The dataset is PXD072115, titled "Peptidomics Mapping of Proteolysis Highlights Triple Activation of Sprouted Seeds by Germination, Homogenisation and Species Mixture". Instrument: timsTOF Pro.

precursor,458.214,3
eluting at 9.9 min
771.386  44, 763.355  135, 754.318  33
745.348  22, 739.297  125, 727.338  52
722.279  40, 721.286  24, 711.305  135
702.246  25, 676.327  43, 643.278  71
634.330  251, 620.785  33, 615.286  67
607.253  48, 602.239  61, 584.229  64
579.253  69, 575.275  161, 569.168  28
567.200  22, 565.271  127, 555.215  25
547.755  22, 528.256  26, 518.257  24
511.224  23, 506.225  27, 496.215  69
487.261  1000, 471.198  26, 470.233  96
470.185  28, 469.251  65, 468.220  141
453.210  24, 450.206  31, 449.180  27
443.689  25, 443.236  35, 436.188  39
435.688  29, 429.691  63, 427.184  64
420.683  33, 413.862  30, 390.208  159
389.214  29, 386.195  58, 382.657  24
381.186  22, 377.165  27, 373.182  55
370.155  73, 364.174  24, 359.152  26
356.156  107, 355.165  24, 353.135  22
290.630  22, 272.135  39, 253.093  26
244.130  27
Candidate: DQDKDHFPTNR - 99%
Modifications: none | Calculated monoisotopic mass: 1371.6167 Da | Share of listed intensity explained: 61% | Cleavages seen: 5 of 10 | Protein match: Late embryogenesis abundant protein 2 (O49817) | Position in protein: 144-154 | Protein's organism: Cicer arietinum | Measured neutral mass: 1371.620 Da | Peptide ends: one end was not made by the enzyme
Identified fragments:
- 244.13: y(4)^2
- 253.09: internal-DH
- 272.14: y(2)-NH3
- 359.15: internal-DKD
- 370.16: b(6)^2
- 373.18: y(3)-NH3
- 381.19: internal-KDH
- 386.20: y(6)^2
- 390.21: y(3)
- 443.69: b(7)^2
- 469.25: y(4)-H2O
- 470.19: b(4)-NH3
- 470.23: y(4)-NH3
- 487.26: y(4)
- 496.22: internal-DKDH
- 528.26: internal-KDHF
- 565.27: y(9)^2
- 584.23: b(5)-H2O
- 602.24: b(5)
- 620.79: y(10)-NH3^2
- 634.33: y(5)
- 711.31: a(6)
- 721.29: b(6)-H2O
- 722.28: b(6)-NH3
- 739.30: b(6)
- 771.39: y(6)